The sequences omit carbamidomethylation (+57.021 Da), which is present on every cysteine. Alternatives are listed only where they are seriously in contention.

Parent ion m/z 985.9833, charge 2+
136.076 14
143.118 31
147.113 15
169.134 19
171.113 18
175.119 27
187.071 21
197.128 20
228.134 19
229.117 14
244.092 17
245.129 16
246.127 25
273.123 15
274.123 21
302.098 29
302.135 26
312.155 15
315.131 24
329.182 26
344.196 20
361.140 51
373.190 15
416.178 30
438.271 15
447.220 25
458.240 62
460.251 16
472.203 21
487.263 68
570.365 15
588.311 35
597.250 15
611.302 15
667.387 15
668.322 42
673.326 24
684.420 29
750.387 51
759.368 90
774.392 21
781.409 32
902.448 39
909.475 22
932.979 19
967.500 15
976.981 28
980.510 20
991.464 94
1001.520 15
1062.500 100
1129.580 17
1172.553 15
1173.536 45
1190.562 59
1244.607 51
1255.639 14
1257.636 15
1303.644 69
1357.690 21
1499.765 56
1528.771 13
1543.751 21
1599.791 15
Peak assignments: 175.12: y1, 487.26: y5, 588.31: y6, 774.39: y7, 902.45: y8, 1001.52: y9, 1129.58: y10, 1244.61: y11, 1357.69: y12, 1543.75: y14, 244.09: b2, 315.13: b3, 597.25: b6-NH3, 976.98: p-H2O(2+)
What it could be:
1. QDALDAIDQVQWTPASGR - near certain, 99%
PTMs: none | Formula: C84H131N25O30 | Calculated monoisotopic mass: 1969.9494 Da | Share of listed intensity explained: 21% | Backbone bonds with an ion: 12 of 17 | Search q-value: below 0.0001 | Precursor neutral mass: 1969.952 Da | Order taken from the database: Q1-D2, D5-A6, P14-G17

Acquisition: Recorded for this sample: organism: Synechococcus; treatment: cyanophage infection. The proteins underwent trypsin digestion. How were the spectra acquired? On Q Exactive, using HCD.